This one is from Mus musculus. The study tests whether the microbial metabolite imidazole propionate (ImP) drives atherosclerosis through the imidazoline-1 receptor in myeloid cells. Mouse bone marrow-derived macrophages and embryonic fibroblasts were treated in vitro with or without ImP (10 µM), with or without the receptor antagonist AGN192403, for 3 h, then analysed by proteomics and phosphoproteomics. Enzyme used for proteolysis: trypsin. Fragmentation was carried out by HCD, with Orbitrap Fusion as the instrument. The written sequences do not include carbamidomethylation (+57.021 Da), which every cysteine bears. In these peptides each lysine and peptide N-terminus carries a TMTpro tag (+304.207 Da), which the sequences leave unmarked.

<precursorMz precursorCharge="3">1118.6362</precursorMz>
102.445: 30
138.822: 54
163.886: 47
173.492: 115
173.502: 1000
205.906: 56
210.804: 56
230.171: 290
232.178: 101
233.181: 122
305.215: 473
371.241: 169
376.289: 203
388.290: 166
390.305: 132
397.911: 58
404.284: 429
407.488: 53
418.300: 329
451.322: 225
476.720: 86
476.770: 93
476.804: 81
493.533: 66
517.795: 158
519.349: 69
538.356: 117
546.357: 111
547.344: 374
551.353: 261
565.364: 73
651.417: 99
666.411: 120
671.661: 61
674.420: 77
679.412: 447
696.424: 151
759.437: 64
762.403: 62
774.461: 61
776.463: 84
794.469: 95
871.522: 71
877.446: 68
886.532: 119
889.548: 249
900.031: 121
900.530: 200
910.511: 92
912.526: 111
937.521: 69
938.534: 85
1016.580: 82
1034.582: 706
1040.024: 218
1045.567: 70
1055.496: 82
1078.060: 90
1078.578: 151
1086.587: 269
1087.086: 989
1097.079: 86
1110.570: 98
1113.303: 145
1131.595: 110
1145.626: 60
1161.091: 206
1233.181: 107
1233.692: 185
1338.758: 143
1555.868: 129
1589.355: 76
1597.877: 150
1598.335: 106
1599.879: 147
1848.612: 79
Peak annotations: 451.32 = y1 | 565.36 = y2 | 666.41 = y3 | 794.47 = y4 | 1131.60 = y7 | 1555.87 = y11 | 1233.18 = y16(2+) | 404.28 = b1 | 551.35 = b2 | 679.41 = b3 | 776.46 = b4 | 889.55 = b5 | 900.03 = b10(2+) | 759.44 = b4-NH3 | 376.29 = a1 | 651.42 = a3 | 910.51 = internal PHENK | 305.22 = intact tag | 900.53 = b10(2+) M+1 | 1233.69 = y16(2+) M+1
Sequences that fit: {"VFQPLPHENKPLTLSSYQTNK": "99%"}
Elemental formula: C135[13C]21H248N32[15N]6O42
Precursor mass error: -2.9 ppm
Backbone bonds with an ion: 11 of 20
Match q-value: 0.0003
From protein: Cystatin-B (Cstb, Q62426)
Species: Mus musculus
Residues whose order the peaks leave open: P6-K10, P11-L14, S15-Y17